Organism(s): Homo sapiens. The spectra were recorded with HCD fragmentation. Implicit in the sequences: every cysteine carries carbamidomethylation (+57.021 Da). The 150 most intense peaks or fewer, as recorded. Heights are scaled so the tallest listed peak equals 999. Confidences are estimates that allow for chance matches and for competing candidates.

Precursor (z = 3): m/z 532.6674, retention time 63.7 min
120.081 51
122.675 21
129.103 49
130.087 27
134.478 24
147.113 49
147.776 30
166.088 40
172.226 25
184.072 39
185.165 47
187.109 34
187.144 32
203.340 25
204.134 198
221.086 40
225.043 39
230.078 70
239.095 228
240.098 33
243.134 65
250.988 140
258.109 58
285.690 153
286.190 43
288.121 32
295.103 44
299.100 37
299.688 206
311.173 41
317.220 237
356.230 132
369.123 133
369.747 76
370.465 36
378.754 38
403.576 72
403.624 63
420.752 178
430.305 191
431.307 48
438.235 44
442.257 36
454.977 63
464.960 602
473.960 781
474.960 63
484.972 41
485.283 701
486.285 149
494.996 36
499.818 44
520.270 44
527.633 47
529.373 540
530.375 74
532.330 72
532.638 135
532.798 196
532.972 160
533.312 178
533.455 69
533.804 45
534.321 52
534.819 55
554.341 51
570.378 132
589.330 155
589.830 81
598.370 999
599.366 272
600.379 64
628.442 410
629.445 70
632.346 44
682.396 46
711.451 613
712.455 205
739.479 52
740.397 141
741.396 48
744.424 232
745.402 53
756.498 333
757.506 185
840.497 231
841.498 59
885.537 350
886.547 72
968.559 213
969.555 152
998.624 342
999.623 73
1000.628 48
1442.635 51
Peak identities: {"147.113": "y1+ +K", "204.134": "y2+ +G", "317.220": "y3+ +L", "430.305": "y4+ +I", "529.373": "y5+ +V", "628.442": "y6+ +V", "756.498": "y7+ +Q", "378.754": "y7++", "885.537": "y8+ +E", "998.624": "y9+ +L", "499.818": "y9++", "485.283": "b4+", "598.370": "b5+ +I", "299.688": "b5++", "711.451": "b6+ +L", "356.230": "b6++", "840.497": "b7+ +E", "420.752": "b7++", "968.559": "b8+ +Q", "129.103": "y1-H2O+", "130.087": "y1-NH3+", "187.109": "y2-NH3+", "739.479": "y7-NH3+", "570.378": "a5+", "240.098": "internal EQ-H2O", "243.134": "internal LE", "258.109": "internal EQ", "431.307": "y4+ iso1", "486.285": "b4+ iso1", "530.375": "y5+ iso1", "629.445": "y6+ iso1", "712.455": "b6+ iso1", "757.506": "y7+ iso1", "841.498": "b7+ iso1", "886.547": "y8+ iso1", "969.555": "b8+ iso1", "999.623": "y9+ iso1", "1000.628": "y9+ iso2"}
Proposed sequence: RINTILEQVVILGK [almost certain]
Theoretical neutral mass: 1594.9770 Da
Intensity explained: 58%
Backbone bonds with an ion: 10 of 13
Species: Homo sapiens
Measured neutral mass: 1594.980 Da